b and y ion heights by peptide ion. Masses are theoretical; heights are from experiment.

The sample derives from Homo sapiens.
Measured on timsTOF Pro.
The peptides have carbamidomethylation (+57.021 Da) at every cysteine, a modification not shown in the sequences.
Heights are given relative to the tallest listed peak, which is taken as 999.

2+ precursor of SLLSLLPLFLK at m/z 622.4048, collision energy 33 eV
730.486   999 "y6+";
843.570   941 "y7+";
617.402   562 "y5+";
930.602   379 "y8+";
1043.686   276 "y9+"

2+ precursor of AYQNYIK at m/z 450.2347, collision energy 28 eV
828.425   999 "y6+";
665.362   885 "y5+";
260.197   651 "y2+";
640.273   600 "b5+";
537.303   550 "y4+";
363.166   474 "b3+";
423.260   310 "y3+"

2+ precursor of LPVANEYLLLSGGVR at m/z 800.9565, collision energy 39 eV
588.346   999 "y6+";
310.213   426 "b3+";
475.262   394 "y5+";
701.430   376 "y7+";
388.230   358 "y4+";
977.578   353 "y9+";
787.398   330 "b7+";
624.335   261 "b6+";
1106.620   261 "y10+";
1291.700   257 "y12+";
1013.567   247 "b9+";
1220.663   220 "y11+";
900.483   179 "b8+";
814.515   50 "y8+"

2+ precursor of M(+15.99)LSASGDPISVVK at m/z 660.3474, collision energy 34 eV
814.467   999 "y8+";
506.228   915 "b5+";
888.413   845 "b9+";
348.159   792 "b3+";
901.499   692 "y9+";
642.419   676 "y6+";
972.536   645 "y10+";
678.276   599 "b7+";
419.196   538 "b4+";
1059.568   492 "y11+";
261.127   238 "b2+";
432.282   223 "y4+"

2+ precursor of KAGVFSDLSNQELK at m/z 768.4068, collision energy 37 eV
517.298   999 "y4+";
356.229   550 "b4+";
590.330   497 "b6+";
718.373   470 "y6+";
818.441   422 "b8+";
1033.516   385 "y9+";
389.239   358 "y3+";
1180.584   342 "y10+";
1019.516   315 "b10+";
1276.617   251 "b12+"

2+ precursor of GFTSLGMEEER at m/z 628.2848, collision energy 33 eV
750.309   999 "y6+";
506.261   557 "b5+";
950.425   424 "y8+";
863.393   402 "y7+";
562.247   321 "y4+";
563.282   313 "b6+";
433.204   258 "y3+";
1051.472   251 "y9+";
693.287   236 "y5+";
952.408   199 "b9+"

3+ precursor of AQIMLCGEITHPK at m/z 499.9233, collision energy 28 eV
471.229   999 "y8++";
482.272   991 "y4+";
649.833   930 "y11++";
444.228   854 "b4+";
381.224   762 "y3+";
724.399   663 "y6+";
781.420   557 "y7+";
1054.535   526 "y9+";
313.187   496 "b3+";
941.451   465 "y8+";
595.356   397 "y5+";
244.166   221 "y2+"